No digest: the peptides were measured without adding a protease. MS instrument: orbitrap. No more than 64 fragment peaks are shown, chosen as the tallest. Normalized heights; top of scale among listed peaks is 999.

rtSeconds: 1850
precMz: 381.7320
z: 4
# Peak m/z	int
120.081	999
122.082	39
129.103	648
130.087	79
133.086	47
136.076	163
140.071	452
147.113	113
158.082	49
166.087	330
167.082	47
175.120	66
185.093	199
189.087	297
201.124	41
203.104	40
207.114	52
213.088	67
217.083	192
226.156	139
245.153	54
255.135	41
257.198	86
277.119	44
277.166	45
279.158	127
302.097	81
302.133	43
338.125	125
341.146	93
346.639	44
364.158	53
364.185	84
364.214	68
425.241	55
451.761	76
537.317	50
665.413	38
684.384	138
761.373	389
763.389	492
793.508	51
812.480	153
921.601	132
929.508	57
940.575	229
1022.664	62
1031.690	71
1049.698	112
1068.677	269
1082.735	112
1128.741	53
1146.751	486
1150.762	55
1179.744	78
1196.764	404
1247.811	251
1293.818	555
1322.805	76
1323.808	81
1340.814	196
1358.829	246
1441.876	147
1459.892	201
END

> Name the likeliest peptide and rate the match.
ETPKKKKKRFSF
Posterior probability: 0.99
Other candidates: n/a

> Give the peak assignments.
166.087: y1
684.384: y5
812.480: y6
940.575: y7
1068.677: y8
1196.764: y9
1293.818: y10
1358.829: b11
1179.744: y9-NH3
213.088: b2-H2O
1340.814: b11-H2O
203.104: a2
120.081: immonium F

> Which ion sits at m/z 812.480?
What appears at m/z 812.480 is y6, namely the last 6 residues (KKRFSF), charge 1+.

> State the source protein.
Myristoylated alanine-rich C-kinase substrate (MARCKS, P29966), residues 149 to 160.

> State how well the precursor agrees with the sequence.
m/z (calc) = 381.7319; error = +0.3 ppm.

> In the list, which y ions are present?
y1, y5, y6, y7, y8, y9 and y10.